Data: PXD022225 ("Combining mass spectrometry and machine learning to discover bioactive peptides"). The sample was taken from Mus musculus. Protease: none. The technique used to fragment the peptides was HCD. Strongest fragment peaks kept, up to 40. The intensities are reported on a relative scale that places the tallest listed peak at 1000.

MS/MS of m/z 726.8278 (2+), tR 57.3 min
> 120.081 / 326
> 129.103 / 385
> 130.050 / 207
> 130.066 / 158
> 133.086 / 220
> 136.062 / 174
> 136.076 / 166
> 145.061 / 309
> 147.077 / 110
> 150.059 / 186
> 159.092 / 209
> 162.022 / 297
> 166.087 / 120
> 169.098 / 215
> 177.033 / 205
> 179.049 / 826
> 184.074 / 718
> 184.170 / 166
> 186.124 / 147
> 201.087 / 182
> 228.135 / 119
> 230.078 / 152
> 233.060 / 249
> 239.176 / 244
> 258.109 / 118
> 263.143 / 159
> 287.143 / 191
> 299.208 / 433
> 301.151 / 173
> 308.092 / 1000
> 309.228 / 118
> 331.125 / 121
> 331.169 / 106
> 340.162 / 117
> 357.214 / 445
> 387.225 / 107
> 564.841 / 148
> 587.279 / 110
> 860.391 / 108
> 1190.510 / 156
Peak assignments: 145.06 -> a2+, 150.06 -> y1+, 159.09 -> imm(W), 230.08 -> b3+, 263.14 -> y2+, 340.16 -> b4-H2O+, 587.28 -> b7+, 860.39 -> b9+, 1190.51 -> b12+
Ranking:
#1 GDGKTGASWTDNIM (90%)
Modifications: none; Molecular formula: C60H93N17O23S; Calculated monoisotopic mass: 1451.6351 Da; Precursor error: +4.1 ppm; Explained intensity: 16%; Backbone bonds with an ion: 5 of 13; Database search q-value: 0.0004; From protein: Arpin (Arpin, Q9D0A3); Residues: 187-200; Precursor neutral mass: 1451.641 Da; Order not fixed by the main ion series: G1-G3, K4-A7, S8-W9, T10-N12